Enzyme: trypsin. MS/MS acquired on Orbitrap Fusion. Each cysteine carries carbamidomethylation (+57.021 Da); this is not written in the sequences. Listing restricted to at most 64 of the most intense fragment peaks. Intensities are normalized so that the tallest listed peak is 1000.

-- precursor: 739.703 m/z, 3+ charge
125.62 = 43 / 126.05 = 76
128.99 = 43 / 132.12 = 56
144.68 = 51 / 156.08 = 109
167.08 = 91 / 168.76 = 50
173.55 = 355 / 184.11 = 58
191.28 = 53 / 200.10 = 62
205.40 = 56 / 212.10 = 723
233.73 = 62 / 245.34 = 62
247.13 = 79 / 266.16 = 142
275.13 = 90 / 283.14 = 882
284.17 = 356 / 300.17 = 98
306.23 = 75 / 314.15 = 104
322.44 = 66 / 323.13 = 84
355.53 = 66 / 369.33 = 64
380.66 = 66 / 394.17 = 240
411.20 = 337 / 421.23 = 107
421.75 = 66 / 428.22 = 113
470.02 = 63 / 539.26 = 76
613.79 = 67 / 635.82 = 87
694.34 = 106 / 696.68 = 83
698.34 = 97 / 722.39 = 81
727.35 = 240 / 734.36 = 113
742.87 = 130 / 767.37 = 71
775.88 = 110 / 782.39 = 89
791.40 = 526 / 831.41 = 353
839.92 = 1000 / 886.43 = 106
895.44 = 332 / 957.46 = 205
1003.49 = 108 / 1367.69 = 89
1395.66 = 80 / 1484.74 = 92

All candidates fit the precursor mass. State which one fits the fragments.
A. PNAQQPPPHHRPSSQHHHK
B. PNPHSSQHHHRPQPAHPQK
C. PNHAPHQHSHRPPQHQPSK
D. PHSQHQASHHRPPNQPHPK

Choose A, PNAQQPPPHHRPSSQHHHK.

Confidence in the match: 99%
Peak identities:
284.17 → y(2)
421.23 → y(3)
957.46 → y(8)
694.34 → y(11) 2+
1484.74 → y(12)
742.87 → y(12) 2+
791.40 → y(13) 2+
839.92 → y(14) 2+
1003.49 → y(17) 2+
212.10 → b(2)
283.14 → b(3)
411.20 → b(4)
539.26 → b(5)
266.16 → y(2)-H2O
734.36 → y(12)-NH3 2+
782.39 → y(13)-H2O 2+
831.41 → y(14)-NH3 2+
895.44 → y(15)-NH3 2+
394.17 → b(4)-NH3
184.11 → a(2)
200.10 → internal AQ
247.13 → internal HH-CO
275.13 → internal HH
314.15 → internal NAQ
428.22 → internal RPSS
722.39 → internal PPPHHR